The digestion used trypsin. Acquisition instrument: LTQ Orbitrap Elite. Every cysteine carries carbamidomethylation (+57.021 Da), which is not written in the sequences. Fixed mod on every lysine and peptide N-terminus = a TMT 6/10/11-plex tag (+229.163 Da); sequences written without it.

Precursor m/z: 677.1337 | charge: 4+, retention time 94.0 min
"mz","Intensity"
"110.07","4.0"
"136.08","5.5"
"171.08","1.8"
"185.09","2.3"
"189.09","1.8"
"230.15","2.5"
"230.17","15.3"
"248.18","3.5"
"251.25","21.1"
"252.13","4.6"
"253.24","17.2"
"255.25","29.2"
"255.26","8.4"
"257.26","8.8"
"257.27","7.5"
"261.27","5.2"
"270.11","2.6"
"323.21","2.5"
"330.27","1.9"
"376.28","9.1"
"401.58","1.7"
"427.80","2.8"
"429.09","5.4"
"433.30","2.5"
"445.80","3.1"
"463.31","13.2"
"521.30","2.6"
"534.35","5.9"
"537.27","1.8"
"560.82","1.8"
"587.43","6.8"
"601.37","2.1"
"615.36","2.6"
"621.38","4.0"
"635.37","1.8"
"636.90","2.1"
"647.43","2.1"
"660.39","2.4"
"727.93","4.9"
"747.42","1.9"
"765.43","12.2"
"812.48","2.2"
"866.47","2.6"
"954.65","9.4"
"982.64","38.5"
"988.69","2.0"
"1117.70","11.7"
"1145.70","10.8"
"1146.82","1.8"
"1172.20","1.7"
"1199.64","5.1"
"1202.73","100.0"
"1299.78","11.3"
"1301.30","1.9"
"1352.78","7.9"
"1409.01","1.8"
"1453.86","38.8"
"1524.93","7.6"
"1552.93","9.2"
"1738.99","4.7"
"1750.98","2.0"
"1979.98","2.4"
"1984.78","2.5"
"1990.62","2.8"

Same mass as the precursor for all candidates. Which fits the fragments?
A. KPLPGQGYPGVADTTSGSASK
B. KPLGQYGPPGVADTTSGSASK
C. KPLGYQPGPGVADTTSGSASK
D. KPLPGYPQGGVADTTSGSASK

B. b and y ions matched in the spectrum: 12 for A, 16 for B, 14 for C and 11 for D.

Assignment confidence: 0.99
Peak annotations:
  136.08 imm. Y
  171.08 int TS-H2O
  189.09 int TS
  230.17 tag ion
  252.13 int GPP
  376.28 y1
  427.80 b4++
  463.31 y2
  534.35 y3
  537.27 int PPGVAD
  587.43 b1
  621.38 y4
  660.39 y5-H2O
  747.42 y6-H2O
  765.43 y6
  812.48 b12++
  866.47 y7
  954.65 a5
  982.64 b5
  1145.70 b6
  1202.73 b7
  1299.78 b8
  1453.86 b10
  1524.93 a11
  1552.93 b11
  1738.99 b13